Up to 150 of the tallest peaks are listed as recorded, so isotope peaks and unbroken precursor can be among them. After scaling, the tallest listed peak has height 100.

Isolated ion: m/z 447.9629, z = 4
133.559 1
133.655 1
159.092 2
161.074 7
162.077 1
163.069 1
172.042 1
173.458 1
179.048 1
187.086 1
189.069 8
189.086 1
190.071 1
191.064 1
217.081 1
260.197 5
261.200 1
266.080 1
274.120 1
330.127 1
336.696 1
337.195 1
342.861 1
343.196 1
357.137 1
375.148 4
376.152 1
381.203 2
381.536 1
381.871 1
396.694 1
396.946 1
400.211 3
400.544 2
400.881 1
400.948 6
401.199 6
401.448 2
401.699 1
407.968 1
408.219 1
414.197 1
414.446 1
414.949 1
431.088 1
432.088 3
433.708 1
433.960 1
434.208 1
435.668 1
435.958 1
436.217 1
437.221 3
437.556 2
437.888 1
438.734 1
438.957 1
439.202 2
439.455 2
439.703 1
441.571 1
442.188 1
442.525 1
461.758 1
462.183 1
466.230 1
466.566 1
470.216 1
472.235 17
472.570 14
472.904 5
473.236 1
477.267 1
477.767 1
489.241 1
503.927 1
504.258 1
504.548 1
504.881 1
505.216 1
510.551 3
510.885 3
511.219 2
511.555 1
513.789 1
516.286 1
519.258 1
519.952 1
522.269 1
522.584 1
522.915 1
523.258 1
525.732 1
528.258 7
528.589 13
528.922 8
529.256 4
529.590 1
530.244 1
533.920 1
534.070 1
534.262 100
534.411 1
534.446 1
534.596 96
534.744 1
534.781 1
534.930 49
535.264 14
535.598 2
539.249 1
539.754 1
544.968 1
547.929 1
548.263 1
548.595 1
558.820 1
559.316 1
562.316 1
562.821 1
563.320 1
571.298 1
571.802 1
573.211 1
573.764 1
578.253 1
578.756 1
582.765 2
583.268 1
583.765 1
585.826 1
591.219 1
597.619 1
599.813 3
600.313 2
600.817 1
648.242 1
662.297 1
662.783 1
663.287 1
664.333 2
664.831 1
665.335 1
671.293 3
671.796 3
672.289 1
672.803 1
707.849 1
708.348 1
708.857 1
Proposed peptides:
#1 GMWSEGN[Deamidated]GSHTIRDLK: moderate
Peak annotations:
159.092: imm W
161.074: a2
162.077: a2 iso1
189.069: b2
189.086: SE-CO internal
190.071: b2 iso1
217.081: SE internal
260.197: y2
261.200: y2 iso1
274.120: WS internal
342.861: y9+++
343.196: y9+++ iso1
357.137: b3-H2O
375.148: b3
376.152: b3 iso1
381.203: y10+++
381.536: y10+++ iso1
381.871: y10+++ iso2
400.211: y11+++
400.544: y11+++ iso1
400.881: y11+++ iso2
400.948: y14++++
401.199: y14++++ iso1
401.448: y14++++ iso2
401.699: y14++++ iso3
433.708: y15++++
433.960: y15++++ iso1
434.208: y15++++ iso2
462.183: b4
472.235: y13+++
472.570: y13+++ iso1
472.904: y13+++ iso2
473.236: y13+++ iso3
510.551: b14+++
510.885: b14+++ iso1
511.219: b14+++ iso2
511.555: b14+++ iso3
513.789: y9++
534.262: y14+++
534.596: y14+++ iso1
534.930: y14+++ iso2
535.264: y14+++ iso3
571.298: y10++
571.802: y10++ iso1
591.219: b5
599.813: y11++
600.313: y11++ iso1
600.817: y11++ iso2
648.242: b6
664.333: y12++
664.831: y12++ iso1
665.335: y12++ iso2
707.849: y13++
708.348: y13++ iso1

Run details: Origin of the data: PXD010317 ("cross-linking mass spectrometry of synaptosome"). Material from Mus musculus was analysed. The sample: run type: fraction series; strain: C57BL/6; material: hippocampus; extract: synaptosome fraction; treatment: DSSO cross-linking; fraction: SCX fraction 18. Cleavage enzyme: trypsin. The spectra come from LTQ Orbitrap Elite, and fragmentation was by CID.